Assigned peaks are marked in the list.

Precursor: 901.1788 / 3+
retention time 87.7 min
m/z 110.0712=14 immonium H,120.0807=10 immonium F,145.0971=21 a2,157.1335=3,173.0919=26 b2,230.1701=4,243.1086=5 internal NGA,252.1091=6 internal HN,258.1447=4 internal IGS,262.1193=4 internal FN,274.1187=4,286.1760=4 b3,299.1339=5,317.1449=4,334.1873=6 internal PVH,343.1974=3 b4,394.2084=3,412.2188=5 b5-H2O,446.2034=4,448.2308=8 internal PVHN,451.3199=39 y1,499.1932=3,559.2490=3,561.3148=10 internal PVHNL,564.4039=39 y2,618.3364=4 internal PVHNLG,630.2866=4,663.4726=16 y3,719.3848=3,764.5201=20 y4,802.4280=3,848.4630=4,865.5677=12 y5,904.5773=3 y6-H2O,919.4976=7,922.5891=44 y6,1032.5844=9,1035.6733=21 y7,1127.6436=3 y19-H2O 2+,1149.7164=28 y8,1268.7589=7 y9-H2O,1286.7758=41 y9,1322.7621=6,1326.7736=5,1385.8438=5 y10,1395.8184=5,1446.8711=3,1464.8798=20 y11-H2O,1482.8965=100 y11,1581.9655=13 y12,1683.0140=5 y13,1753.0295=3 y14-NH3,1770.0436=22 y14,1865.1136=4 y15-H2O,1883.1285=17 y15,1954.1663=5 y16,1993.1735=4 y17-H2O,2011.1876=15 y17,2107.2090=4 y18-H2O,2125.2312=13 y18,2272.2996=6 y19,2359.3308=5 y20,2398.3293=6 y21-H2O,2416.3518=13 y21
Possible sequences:
  TAIGSFNGALSTVPVHNLGTTVIK(+304.21): 99%
Mods: a TMTpro tag on K24
Formula: C115[13C]7H202N30[15N]2O36
Theoretical neutral mass: 2700.5135 Da

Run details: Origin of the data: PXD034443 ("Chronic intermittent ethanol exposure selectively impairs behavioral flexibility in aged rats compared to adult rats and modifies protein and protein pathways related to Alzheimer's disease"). Biological source: Rattus norvegicus. Experimental condition: material: hippocampus; time: young adult (8 weeks old at start); tmt mix: ethanol gavage and water gavage rats; fraction: 9. The protease here was trypsin. Data were collected on Q Exactive HF.